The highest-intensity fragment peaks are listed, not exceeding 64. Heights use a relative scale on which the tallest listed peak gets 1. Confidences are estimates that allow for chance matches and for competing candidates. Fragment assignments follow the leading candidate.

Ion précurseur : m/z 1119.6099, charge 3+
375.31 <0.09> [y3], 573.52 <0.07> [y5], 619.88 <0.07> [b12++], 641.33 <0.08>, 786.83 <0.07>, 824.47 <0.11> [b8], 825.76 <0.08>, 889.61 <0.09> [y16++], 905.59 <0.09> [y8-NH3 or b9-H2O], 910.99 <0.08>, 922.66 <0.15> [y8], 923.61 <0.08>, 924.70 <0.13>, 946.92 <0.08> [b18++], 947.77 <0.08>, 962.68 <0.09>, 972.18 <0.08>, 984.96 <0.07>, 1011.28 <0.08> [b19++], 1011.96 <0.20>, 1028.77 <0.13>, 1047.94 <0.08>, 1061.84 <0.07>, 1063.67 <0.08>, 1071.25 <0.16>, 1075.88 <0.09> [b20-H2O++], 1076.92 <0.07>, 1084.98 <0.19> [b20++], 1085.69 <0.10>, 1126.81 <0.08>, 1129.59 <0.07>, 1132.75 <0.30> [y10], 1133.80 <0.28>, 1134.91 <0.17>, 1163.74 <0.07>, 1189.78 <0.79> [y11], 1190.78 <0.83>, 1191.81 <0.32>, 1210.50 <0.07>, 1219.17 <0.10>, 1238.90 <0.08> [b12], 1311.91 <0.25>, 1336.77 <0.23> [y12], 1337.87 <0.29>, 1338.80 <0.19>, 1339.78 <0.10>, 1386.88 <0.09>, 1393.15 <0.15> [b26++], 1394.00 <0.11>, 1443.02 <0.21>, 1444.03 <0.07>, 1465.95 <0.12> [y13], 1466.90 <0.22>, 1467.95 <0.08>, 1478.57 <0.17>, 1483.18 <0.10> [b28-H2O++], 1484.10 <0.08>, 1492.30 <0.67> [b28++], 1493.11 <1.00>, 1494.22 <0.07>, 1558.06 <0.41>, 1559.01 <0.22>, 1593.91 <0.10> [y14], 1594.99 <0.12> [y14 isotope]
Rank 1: IRGLIDGVVEADLVEALQEFGPISYVVVMPK, 0.90
Mods: none; Molecular formula: C154H250N36O45S; Mass error: -0.7 ppm; Share of listed intensity explained: 34%; Bond coverage: 11 of 30; Specificity: one end was not made by the enzyme

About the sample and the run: Sample source (organism): Homo sapiens. Protease: trypsin. Fragmentation by CID; spectra measured on LTQ Orbitrap Velos. MS2 resolution: low (0.5 m/z tolerance).